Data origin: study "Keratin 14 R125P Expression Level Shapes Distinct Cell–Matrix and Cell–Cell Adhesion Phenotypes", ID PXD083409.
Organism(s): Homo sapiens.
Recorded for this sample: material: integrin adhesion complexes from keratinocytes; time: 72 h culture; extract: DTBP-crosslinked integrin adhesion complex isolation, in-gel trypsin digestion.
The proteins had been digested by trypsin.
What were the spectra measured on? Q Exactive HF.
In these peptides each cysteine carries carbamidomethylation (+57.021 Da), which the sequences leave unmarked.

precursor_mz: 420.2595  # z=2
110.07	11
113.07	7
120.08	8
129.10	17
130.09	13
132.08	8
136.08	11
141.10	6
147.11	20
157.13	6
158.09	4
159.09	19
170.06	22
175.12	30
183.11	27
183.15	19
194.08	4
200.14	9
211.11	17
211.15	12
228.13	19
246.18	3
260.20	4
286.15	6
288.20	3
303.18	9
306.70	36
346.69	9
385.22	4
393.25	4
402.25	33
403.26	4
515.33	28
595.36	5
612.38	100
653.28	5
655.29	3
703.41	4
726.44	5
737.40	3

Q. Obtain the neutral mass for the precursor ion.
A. Taking the proton mass 1.00728 off the m/z and then multiplying by 2 gives 838.504 Da.

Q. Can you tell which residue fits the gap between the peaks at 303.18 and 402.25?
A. Observed 99.07, residue mass 99.07, matched to valine (V).

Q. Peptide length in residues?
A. 7 residues in total.

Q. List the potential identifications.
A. LNPLVQR
Chance of being right: 0.99
Lower-ranked matches: -

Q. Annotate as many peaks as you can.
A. y_1 175.12 | y_2 303.18 | y_3 402.25 | y_4 515.33 | y_5 612.38 | y_5²⁺ 306.70 | b_2 228.13 | y_1-NH3 158.09 | y_2-NH3 286.15 | y_3-NH3 385.22 | y_5-NH3 595.36 | b_2-NH3 211.11 | a_2 200.14 | int. PL-CO 183.15 | int. PL 211.15